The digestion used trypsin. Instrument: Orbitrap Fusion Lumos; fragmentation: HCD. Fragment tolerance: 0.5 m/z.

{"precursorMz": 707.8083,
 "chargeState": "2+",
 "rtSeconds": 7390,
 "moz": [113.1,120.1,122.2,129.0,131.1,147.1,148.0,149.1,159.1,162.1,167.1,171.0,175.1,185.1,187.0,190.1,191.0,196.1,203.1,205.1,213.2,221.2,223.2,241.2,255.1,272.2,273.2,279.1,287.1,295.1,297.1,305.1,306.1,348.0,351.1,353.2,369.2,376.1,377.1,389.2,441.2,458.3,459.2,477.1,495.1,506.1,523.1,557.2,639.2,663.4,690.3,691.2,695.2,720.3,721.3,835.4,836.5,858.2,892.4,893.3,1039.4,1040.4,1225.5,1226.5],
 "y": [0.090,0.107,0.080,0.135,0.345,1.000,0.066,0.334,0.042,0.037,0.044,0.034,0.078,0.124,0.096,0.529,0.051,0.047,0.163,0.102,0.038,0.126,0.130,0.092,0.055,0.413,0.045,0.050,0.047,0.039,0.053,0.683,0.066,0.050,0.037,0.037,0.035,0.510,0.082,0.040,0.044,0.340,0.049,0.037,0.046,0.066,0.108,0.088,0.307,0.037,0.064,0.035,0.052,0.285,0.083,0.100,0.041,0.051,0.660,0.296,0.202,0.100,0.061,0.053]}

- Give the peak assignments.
  120.1: F immonium
159.1: W immonium
162.1: a1
175.1: y1
190.1: b1
255.1: y2-NH3
272.2: y2
287.1: b2-H2O
305.1: b2
348.0: a3
376.1: b3
377.1: b3 isotope
441.2: y3-NH3
458.3: y3
459.2: y3 isotope
495.1: a4
506.1: b4-NH3
523.1: b4
557.2: y4
695.2: b6
720.3: y5
721.3: y5 isotope
835.4: y6
836.5: y6 isotope
858.2: b7
892.4: y7
893.3: y7 isotope
1039.4: y8
1040.4: y8 isotope
1225.5: y10
1226.5: y10 isotope

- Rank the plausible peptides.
  (ac)-M(ox)DAFGDYVWPR
Est. probability: 0.99